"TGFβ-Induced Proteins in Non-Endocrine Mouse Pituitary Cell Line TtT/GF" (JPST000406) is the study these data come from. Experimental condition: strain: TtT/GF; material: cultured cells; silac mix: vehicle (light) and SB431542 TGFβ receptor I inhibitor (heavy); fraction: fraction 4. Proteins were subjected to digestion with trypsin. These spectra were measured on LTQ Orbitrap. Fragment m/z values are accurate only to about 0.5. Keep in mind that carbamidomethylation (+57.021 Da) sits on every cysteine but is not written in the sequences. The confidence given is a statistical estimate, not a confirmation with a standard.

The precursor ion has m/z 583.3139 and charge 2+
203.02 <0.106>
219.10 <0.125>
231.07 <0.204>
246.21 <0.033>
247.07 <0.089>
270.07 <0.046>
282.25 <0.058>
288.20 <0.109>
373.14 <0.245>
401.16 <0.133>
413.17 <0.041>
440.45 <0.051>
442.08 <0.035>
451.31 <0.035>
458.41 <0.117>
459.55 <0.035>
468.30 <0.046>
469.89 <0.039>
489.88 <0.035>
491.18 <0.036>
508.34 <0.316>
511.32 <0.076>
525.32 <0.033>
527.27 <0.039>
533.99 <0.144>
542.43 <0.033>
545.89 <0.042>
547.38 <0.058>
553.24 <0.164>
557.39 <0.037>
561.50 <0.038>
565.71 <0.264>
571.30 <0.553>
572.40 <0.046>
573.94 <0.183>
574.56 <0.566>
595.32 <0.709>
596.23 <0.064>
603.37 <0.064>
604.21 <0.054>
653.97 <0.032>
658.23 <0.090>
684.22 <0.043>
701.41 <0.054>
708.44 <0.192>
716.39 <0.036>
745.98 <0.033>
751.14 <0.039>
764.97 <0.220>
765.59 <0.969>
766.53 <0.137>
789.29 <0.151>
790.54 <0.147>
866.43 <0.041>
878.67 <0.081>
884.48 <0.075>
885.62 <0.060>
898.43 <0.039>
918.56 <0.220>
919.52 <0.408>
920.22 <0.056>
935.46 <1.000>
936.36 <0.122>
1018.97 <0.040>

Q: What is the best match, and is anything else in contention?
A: VMGLGLSPEEK(+6) (almost certain, 99%)

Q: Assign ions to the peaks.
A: 203.02: a2, 231.07: b2, 270.07: b3-18, 282.25: y2, 288.20: b3, 373.14: a4, 401.16: b4, 458.41: b5, 459.55: b5 13C, 468.30: y9(2+), 491.18: y4-17, 508.34: y4, 533.99: y10(2+), 553.24: b6-18, 571.30: b6, 572.40: b6 13C, 574.56: parent-18(2+), 595.32: y5, 596.23: y5 13C, 658.23: b7, 708.44: y6, 765.59: y7, 766.53: y7 13C, 866.43: b9-18, 878.67: y8, 884.48: b9, 918.56: y9-17, 935.46: y9, 936.36: y9 13C

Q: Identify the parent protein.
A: Apoptosis-inducing factor 1, mitochondrial (Aifm1, Q9Z0X1), residues 98 to 108.

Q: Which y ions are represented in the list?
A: y2, y4, y5, y6, y7, y8, y9 and y10.

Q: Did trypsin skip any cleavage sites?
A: No, none.

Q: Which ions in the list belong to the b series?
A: b2, b3, b4, b5, b6, b7 and b9.